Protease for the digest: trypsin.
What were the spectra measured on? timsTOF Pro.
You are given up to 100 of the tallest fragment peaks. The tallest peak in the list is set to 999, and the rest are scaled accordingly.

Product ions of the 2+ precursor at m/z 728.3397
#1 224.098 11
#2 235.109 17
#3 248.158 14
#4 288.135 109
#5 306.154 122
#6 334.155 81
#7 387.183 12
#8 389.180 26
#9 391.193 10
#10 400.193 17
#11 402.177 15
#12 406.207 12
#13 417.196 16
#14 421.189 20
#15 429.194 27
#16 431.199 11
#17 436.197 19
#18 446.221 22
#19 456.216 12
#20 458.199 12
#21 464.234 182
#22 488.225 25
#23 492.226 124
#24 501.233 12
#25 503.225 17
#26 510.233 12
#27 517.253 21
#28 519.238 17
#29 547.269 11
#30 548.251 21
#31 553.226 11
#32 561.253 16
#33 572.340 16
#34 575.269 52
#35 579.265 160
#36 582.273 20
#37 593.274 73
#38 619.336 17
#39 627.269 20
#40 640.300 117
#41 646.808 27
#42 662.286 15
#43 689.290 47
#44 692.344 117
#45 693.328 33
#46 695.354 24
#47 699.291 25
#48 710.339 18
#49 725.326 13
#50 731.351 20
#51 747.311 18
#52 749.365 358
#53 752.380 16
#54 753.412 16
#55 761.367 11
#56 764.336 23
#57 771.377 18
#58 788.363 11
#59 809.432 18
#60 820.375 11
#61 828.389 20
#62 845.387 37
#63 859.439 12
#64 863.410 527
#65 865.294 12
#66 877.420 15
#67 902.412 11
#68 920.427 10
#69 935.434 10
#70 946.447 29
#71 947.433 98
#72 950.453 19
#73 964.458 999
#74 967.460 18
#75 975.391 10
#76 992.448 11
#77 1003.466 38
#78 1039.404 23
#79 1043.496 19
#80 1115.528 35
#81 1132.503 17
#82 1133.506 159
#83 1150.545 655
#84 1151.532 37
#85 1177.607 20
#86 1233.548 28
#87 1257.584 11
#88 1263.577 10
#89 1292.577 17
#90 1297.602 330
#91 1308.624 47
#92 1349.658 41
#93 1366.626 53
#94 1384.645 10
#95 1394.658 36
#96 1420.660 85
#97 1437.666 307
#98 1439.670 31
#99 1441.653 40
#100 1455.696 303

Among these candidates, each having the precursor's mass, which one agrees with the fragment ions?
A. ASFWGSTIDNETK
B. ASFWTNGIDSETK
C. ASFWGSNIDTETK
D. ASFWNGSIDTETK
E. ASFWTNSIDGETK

Best fit: B

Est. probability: 99%
Peak labels: 248.158 y2; 464.234 y4; 579.265 y5; 692.344 y6; 749.365 y7; 863.410 y8; 964.458 y9; 1150.545 y10; 1297.602 y11; 1384.645 y12; 492.226 b4; 593.274 b5; 764.336 b7; 877.420 b8; 992.448 b9; 446.221 y4-H2O; 561.253 y5-H2O; 731.351 y7-H2O; 845.387 y8-H2O; 946.447 y9-H2O; 947.433 y9-NH3; 1133.506 y10-NH3; 640.300 y11-H2O^2+; 1366.626 y12-H2O; 288.135 b3-H2O; 575.269 b5-H2O; 747.311 b7-NH3; 235.109 internal-SF; 334.155 internal-FW; 402.177 internal-WTN; 421.189 internal-SFW